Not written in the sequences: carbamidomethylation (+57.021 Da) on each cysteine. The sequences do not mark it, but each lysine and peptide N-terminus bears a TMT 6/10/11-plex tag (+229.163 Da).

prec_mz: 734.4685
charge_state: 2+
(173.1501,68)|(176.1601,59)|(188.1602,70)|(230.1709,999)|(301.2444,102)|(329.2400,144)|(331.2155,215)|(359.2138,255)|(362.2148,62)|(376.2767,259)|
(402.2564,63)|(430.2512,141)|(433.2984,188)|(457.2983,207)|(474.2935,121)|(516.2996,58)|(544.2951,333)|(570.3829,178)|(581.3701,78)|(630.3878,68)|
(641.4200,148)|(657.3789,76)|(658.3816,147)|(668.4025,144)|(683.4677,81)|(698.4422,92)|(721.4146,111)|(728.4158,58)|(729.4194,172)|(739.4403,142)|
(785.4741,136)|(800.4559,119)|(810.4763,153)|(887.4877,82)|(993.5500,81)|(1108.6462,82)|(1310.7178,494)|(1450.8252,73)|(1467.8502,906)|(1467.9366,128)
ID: VQLISGPPAK (confident)
PTMs: only the fixed ones
Monoisotopic mass: 1466.9226 Da
Error: -0.1 ppm
Protein's organism: Homo sapiens
Observed mass: 1466.922 Da
Fragment ions: 230.1709 -> intact tag, 376.2767 -> y_1, 457.2983 -> b_2, 570.3829 -> b_3, 641.4200 -> y_4, 329.2400 -> b_1, 785.4741 -> y_6, 1467.9366 -> precursor, 301.2444 -> a_1, 698.4422 -> y_5, 683.4677 -> b_4

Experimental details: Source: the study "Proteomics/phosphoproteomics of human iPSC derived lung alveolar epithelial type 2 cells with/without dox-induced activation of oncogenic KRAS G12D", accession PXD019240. Source species: Homo sapiens. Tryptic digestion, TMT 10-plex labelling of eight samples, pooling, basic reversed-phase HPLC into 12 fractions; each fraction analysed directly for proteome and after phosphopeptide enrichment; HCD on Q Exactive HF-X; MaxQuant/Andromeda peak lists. Proteolysis: trypsin. Spectrometer: Q Exactive HF-X. Processing: isotope clusters collapsed and converted to charge 1; other peaks left as measured.